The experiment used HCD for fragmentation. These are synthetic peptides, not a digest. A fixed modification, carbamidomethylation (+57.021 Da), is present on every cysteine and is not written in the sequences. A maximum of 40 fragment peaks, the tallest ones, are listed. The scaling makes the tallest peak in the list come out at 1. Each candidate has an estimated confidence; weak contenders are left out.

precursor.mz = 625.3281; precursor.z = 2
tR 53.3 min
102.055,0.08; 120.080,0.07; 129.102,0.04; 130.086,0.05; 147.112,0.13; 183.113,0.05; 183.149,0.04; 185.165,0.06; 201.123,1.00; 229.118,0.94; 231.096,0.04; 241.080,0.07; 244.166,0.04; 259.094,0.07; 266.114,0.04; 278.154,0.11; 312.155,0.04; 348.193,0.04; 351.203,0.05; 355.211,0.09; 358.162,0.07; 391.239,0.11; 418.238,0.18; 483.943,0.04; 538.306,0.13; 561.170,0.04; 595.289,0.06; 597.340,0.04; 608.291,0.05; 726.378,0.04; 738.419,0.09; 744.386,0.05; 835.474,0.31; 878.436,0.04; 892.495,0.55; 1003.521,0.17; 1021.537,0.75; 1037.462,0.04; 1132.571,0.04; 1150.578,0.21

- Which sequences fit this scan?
  VEEGPLSFLMK 0.99

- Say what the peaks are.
  * 102.055 = Imm-E
* 120.080 = Imm-F
* 129.102 = y1-H2O
* 130.086 = y1-NH3
* 147.112 = y1
* 201.123 = a2
* 229.118 = b2
* 231.096 = internal EE-CO
* 241.080 = internal EE-H2O
* 259.094 = internal EE
* 278.154 = y2
* 348.193 = internal LSF
* 358.162 = b3
* 391.239 = y3
* 418.238 = y7++
* 538.306 = y4
* 738.419 = y6
* 835.474 = y7
* 892.495 = y8
* 1003.521 = y9-H2O
* 1021.537 = y9
* 1132.571 = y10-H2O
* 1150.578 = y10